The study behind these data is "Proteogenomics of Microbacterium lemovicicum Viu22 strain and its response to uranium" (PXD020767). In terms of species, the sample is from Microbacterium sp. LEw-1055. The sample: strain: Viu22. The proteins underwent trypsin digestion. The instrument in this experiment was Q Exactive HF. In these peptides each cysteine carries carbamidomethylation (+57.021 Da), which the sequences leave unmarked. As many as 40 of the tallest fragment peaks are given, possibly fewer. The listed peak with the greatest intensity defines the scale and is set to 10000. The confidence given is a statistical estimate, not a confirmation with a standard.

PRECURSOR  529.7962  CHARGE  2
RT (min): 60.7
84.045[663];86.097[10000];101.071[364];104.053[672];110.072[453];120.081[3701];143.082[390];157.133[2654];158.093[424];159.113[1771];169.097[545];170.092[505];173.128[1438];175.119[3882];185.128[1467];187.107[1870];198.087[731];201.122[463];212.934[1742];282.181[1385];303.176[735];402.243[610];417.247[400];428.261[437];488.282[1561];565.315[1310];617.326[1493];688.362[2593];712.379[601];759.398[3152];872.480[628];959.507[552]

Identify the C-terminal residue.
R, arginine.

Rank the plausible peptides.
VSLAAEALER
How sure: confident

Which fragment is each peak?
y1 +R 175.119 | y3 +LE 417.247 | y4 +A 488.282 | y5 +E 617.326 | y6 +A 688.362 | y7 +A 759.398 | y8 +L 872.480 | y9 +S 959.507 | b2 +VS 187.107 | y1-NH3 158.093 | b2-H2O 169.097 | b3-H2O 282.181 | a2 159.113 | int(AA) 143.082 | int(LA-CO) 157.133 | int(SL-CO) 173.128 | int(LA) 185.128 | int(SL) 201.122 | immonium E-H2O 84.045 | immonium L/I 86.097

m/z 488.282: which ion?
For m/z 488.282, the assignment is y4: the last 4 residues (ALER), charge 1+.

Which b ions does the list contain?
b2.